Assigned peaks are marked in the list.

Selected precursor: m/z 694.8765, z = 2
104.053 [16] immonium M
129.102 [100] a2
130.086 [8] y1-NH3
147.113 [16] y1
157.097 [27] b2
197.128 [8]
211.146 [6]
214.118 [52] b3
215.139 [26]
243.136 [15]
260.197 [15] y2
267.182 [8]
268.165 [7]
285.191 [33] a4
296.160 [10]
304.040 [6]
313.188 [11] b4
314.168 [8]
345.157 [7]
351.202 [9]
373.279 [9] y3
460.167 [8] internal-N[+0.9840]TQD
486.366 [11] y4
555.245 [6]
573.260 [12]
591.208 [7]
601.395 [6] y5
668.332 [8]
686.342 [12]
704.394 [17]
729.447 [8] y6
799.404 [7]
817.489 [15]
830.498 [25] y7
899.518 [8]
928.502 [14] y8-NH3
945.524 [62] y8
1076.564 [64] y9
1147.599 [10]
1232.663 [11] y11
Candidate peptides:
- GVGVMN[+0.9840]TQDLLLK [99%]
Elemental formula: C60H105N15O20S; Monoisotopic mass: 1387.7381 Da; Bonds covered: 11 of 12; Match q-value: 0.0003; From protein: S-ribosylhomocysteine lyase (ygaG, A0AAI8QHG8); Residues: 150-162; Precursor neutral mass: 1387.738 Da

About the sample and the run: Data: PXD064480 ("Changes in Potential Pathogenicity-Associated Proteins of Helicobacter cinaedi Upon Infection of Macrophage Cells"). Sample species: Helicobacter cinaedi CCUG 18818 = ATCC BAA-847. Experimental condition: strain: ATCC BAA-847. The digest was prepared with trypsin. Run on Q Exactive HF.